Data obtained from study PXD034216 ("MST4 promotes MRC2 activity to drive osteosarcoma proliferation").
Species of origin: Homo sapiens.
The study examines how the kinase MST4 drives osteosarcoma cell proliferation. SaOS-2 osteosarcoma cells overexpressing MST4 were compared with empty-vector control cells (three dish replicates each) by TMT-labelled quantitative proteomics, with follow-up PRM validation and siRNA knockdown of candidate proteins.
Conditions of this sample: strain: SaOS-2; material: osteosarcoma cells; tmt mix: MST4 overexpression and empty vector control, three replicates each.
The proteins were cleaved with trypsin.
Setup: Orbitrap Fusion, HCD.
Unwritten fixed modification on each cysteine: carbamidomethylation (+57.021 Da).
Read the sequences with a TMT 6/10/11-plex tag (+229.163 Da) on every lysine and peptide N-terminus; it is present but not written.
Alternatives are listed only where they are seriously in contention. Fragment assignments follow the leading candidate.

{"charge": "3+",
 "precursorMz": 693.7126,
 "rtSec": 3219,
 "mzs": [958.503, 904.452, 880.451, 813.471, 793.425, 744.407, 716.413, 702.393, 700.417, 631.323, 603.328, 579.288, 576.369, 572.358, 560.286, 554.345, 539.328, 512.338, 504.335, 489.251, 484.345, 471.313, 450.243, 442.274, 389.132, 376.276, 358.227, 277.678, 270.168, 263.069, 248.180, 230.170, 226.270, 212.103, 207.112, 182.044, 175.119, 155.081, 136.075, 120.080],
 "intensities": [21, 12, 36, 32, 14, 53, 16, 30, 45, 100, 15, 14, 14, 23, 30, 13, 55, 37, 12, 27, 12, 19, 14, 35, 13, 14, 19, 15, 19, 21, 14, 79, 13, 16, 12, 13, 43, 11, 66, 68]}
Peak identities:
* 120.08 = immonium F
* 175.12 = y1
* 230.17 = tag ion
* 358.23 = b1
* 450.24 = y3
* 471.31 = b2
* 554.35 = b3-H2O
* 572.36 = b3
* 579.29 = y4
* 700.42 = b4
* 793.43 = y6
* 880.45 = y7
Assignment: QLTQIDGTLSTIEFQR, probability 0.99
Modified residues: only the fixed ones
Molecular formula: C88[13C]4H152N23[15N]O30
Error: -2.5 ppm
Explained intensity: 35%
Cleavages seen: 9 of 15
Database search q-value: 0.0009
Observed mass: 2078.116 Da
Residues whose order the peaks leave open: I5-L9, T11-I12, F14-Q15